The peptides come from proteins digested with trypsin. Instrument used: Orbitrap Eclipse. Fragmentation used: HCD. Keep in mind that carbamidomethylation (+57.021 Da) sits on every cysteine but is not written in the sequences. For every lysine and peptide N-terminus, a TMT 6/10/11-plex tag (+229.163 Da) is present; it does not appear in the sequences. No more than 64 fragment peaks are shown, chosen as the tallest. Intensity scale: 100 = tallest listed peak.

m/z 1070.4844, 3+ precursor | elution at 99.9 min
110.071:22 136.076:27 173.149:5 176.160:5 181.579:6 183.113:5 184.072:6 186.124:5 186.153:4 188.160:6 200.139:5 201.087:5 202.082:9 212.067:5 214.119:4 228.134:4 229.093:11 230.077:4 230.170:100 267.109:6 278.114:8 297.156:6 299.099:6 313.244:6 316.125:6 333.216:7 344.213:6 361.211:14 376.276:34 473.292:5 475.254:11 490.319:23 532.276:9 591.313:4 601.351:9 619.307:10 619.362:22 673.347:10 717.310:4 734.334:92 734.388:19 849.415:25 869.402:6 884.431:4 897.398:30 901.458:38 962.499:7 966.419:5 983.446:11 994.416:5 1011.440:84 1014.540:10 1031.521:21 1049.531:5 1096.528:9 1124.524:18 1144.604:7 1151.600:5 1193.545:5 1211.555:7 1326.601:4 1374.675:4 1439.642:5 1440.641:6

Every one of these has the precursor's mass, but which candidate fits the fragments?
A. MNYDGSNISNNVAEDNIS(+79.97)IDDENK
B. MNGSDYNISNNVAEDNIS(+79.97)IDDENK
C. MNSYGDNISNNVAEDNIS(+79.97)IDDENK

B, namely MNGSDYNISNNVAEDNIS(+79.97)IDDENK. Matching the b and y ions to the spectrum gives 13 for A, 16 for B and 13 for C.

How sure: 0.99
Assigned peaks:
intact tag: 230.17
b5: 734.33
b7: 1011.44
y1: 376.28
b6: 897.40
imm Y: 136.08
y5: 849.42
y2: 490.32
y3: 619.36
y7-H3PO4: 1031.52
y4: 734.39
b8: 1124.52
b1: 361.21
b2: 475.25
int(NN): 229.09
a7: 983.45
b4: 619.31
a8: 1096.53
int(SN): 202.08
y3-H2O: 601.35
b3: 532.28
int(YN): 278.11
y6: 962.50
y8-H3PO4: 1144.60
a1: 333.22
b9: 1211.56
a6: 869.40
int(SN-H2O): 184.07
int(SNN): 316.13
b11 isotope: 1440.64
int(NI-CO): 200.14
b11: 1439.64
b7-NH3: 994.42
int(NV-CO): 186.12
y2-NH3: 473.29
b9-H2O: 1193.55
int(AE): 201.09
b5-NH3: 717.31
int(DN): 230.08
int(NI): 228.13
a4: 591.31
int(NV): 214.12